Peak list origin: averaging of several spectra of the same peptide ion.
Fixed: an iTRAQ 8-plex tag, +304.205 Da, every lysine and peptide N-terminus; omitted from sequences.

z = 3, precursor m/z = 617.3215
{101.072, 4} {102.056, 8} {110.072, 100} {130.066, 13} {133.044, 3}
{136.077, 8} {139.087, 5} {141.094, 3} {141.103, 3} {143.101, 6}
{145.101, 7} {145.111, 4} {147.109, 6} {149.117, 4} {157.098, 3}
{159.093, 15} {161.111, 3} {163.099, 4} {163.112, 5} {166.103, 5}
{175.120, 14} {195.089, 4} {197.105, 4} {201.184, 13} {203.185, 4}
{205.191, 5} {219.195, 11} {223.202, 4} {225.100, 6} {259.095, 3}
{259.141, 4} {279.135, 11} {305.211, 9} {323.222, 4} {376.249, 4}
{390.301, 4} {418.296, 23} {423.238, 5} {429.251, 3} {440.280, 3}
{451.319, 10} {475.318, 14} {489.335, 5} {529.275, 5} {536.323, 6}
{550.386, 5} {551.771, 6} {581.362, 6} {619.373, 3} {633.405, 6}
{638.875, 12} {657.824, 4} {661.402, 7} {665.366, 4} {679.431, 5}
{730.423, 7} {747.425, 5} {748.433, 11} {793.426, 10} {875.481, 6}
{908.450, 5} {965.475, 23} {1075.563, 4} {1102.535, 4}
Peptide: LGWSHGDQEIFTR
Estimated probability: 0.99
Mods: only the fixed ones | Molecular formula: C76[13C]7H124N23[15N]O24 | Calculated monoisotopic mass: 1848.9426 Da | Matched intensity: 60% | Protein match: Glutamate--tRNA ligase (gltX, P04805) | Protein positions: 267-279 | Species: Escherichia coli | Residues whose order the peaks leave open: F11-T12
Peak annotations:
ion	m/z
y1+	175.120
y3+	423.238
y4+	536.323
y5+	665.366
y6+	793.426
y7+	908.450
y8+	965.475
y9+	1102.535
y9++	551.771
b1+	418.296
b2+	475.318
b3+	661.402
b4+	748.433
b7++	529.275
b9++	657.824
y2-NH3+	259.141
b4-H2O+	730.423
a1+	390.301
a3+	633.405
internal-HG	195.089
internal-SH-CO	197.105
internal-SH	225.100
Q immonium	101.072
E immonium	102.056
H immonium	110.072
W immonium	159.093
cleaved tag	305.211

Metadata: Derived from Escherichia coli. Fragmentation by HCD.